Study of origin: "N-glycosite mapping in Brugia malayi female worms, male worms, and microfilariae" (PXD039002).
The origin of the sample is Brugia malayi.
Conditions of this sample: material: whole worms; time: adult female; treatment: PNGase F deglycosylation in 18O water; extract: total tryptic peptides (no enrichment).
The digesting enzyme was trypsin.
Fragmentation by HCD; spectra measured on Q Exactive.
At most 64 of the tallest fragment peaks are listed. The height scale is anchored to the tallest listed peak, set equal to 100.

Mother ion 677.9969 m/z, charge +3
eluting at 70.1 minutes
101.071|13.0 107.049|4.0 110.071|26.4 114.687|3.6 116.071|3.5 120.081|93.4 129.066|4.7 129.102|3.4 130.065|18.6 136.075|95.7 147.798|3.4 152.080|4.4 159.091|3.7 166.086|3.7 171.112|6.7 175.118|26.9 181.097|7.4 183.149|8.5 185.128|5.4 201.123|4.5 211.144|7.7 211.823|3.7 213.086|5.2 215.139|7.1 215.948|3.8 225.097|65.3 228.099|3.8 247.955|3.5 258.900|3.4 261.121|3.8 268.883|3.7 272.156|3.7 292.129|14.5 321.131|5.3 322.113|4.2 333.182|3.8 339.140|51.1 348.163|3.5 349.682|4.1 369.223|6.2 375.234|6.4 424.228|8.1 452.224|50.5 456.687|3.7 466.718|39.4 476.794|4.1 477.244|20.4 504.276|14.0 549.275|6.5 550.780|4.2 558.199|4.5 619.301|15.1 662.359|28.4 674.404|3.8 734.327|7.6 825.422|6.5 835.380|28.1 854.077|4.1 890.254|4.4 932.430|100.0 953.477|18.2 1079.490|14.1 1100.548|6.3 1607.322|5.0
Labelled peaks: 175.118 [y1 +R]; 375.234 [y3 +TV]; 504.276 [y4 +E]; 619.301 [y5 +D]; 734.327 [y6 +D]; 835.380 [y7 +T]; 932.430 [y8 +P]; 466.718 [y8 2+]; 1079.490 [y9 +F]; 225.097 [b2 +SH]; 339.140 [b3 +N]; 452.224 [b4 +I]; 549.275 [b5 +P]; 662.359 [b6 +I]; 825.422 [b7 +Y]; 953.477 [b8 +Q]; 477.244 [b8 2+]; 1100.548 [b9 +F]; 550.780 [b9 2+]; 321.131 [b3-H2O]; 322.113 [b3-NH3]; 424.228 [a4]; 183.149 [int IP-CO]; 201.123 [int TV]; 211.144 [int IP]; 292.129 [int YQ]; 558.199 [int PTDDE]; 101.071 [imm Q]; 110.071 [imm H]; 120.081 [imm F]; 136.075 [imm Y]
ID: SHNIPIYQFPTDDETVR
Confidence: 0.99
Chemical formula: C90H134N24O30; Theoretical neutral mass: 2030.9698 Da; Precursor mass error: -0.4 ppm; Intensity explained: 84%; Bond coverage: 14 of 16; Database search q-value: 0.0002; Precursor neutral mass: 2030.969 Da